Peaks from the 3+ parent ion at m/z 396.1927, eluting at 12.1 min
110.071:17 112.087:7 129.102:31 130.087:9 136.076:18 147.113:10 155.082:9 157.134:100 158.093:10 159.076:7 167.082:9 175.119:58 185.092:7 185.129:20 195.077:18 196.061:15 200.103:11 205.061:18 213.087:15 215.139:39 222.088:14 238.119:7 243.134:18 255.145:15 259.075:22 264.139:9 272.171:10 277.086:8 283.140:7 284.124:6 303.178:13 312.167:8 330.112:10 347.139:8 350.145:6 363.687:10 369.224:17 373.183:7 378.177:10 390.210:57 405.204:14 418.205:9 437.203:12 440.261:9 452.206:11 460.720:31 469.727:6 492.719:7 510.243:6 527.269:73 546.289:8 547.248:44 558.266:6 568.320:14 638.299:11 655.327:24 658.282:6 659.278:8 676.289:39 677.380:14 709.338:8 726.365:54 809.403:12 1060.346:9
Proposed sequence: ALEM(ox)AQHSQR (confidence 99%)
Elemental formula: C47H79N17O17S
Share of listed intensity explained: 57%
Cleavages seen: 9 of 9
Organism: Homo sapiens
Precursor neutral mass: 1185.556 Da
Ion assignments: 157.134 (a2+), 527.269 (y4+), 175.119 (y1+), 390.210 (y3+), 726.365 (y6+), 215.139 (int. LE-CO), 655.327 (y5+), 259.075 (int. EM(ox)-H2O), 185.129 (b2+), 243.134 (int. LE), 110.071 (imm. H), 405.204 (y7-CH4SO++), 303.178 (y2+), 809.403 (y7-CH4SO+), 437.203 (y7++), 200.103 (int. AQ), 638.299 (y5-NH3+), 158.093 (y1-NH3+), 363.687 (y6++), 264.139 (y4++), 347.139 (int. M(ox)AQ), 277.086 (int. EM(ox)), 709.338 (y6-NH3+), 373.183 (y3-NH3+), 112.087 (imm. R-NH3), 492.719 (y8-H2O++), 510.243 (y4-NH3+), 558.266 (y9++)

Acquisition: Sample source (organism): Homo sapiens. The proteins were cleaved with trypsin. The experiment used HCD for fragmentation.